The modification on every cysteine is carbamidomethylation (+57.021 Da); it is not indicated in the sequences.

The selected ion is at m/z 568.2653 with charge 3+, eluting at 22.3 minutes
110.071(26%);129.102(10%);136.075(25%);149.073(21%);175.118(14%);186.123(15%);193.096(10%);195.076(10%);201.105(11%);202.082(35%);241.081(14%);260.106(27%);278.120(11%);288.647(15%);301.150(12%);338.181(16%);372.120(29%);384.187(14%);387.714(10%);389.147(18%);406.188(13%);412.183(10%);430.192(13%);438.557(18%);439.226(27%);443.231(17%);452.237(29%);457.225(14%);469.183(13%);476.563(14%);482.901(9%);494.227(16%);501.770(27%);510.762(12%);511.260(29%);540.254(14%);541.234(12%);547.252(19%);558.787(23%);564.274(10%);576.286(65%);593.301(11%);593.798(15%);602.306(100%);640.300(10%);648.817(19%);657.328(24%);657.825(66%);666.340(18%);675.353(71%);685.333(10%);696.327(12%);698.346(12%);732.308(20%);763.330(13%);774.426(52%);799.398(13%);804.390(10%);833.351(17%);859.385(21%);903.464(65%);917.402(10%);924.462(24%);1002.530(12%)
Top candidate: (-18.01)-EEMQSNVEVVHTYR
P(correct): 0.75
Competing matches: something unlisted [0.25]
Interpreted peaks: 110.071 -> imm(H), 136.075 -> imm(Y), 175.118 -> y(1), 202.082 -> int. SN, 241.081 -> b(2), 260.106 -> int. MQ, 288.647 -> y(4)^2, 301.150 -> int. SNV, 338.181 -> y(2), 372.120 -> b(3), 387.714 -> y(6)^2, 389.147 -> int. EMQ, 430.192 -> int. SNVE, 439.226 -> y(3), 443.231 -> y(7)-H2O^2, 452.237 -> y(7)^2, 501.770 -> y(8)^2, 558.787 -> y(9)^2, 576.286 -> y(4), 593.301 -> y(10)-H2O^2, 593.798 -> y(10)-NH3^2, 602.306 -> y(10)^2, 657.328 -> y(11)-H2O^2, 657.825 -> y(11)-NH3^2, 666.340 -> y(11)^2, 675.353 -> y(5), 774.426 -> y(6), 903.464 -> y(7), 1002.530 -> y(8)

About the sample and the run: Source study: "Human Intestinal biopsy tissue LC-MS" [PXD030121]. Derived from Homo sapiens. Biopsy ground in liquid nitrogen, TCA/acetone precipitation, urea solubilisation, reduction/alkylation, trypsin digestion; EASY-nLC 1200 nanoflow LC, Orbitrap Exploris 480, label-free. Conditions of this sample: material: colon biopsy tissue; clinical group: severe ulcerative colitis; treatment: none (no infliximab history). Enzyme used for proteolysis: trypsin. Fragmentation: HCD; instrument: Orbitrap Exploris 480.